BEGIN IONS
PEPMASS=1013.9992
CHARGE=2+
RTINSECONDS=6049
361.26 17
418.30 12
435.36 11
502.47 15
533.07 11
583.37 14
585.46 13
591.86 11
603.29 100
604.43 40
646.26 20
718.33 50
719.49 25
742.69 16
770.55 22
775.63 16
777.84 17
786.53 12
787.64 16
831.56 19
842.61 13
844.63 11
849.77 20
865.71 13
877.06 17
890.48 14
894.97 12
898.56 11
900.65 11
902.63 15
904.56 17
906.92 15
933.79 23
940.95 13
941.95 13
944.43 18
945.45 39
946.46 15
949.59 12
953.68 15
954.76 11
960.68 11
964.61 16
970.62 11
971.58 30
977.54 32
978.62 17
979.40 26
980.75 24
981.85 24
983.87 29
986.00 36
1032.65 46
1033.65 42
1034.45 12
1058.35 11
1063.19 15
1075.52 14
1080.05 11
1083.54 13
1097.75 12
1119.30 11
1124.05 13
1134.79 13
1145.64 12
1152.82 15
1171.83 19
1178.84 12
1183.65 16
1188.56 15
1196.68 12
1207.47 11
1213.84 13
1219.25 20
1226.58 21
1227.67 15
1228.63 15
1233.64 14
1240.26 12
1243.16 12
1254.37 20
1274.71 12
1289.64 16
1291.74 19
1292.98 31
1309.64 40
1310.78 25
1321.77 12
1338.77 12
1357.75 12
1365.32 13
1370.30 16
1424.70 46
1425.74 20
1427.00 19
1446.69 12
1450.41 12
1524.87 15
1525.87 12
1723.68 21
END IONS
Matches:
  SVVFASFGSLSNLDPAEMR 99%
Modifications: none
Theoretical neutral mass: 2025.9830 Da
Cleavages seen: 8 of 18
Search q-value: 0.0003
Observed mass: 2025.984 Da
Peak annotations:
- 603.29: y5
- 718.33: y6
- 945.45: y8
- 1032.65: y9
- 1145.64: y10
- 1289.64: y12
- 970.62: y18(2+)
- 1196.68: b12
- 1309.64: b13
- 1424.70: b14
- 977.54: b10-H2O
- 1291.74: b13-H2O
- 604.43: y5 isotope
- 719.49: y6 isotope
- 946.46: y8 isotope
- 978.62: b10-H2O isotope
- 1310.78: b13 isotope
- 1425.74: b14 isotope

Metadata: Species in the dataset: Triticum aestivum and [Pennisetum] glaucum subsp. monodii. Digestion: trypsin. Acquired on LTQ Orbitrap Elite with CID. Fragment tolerance: 0.5 m/z.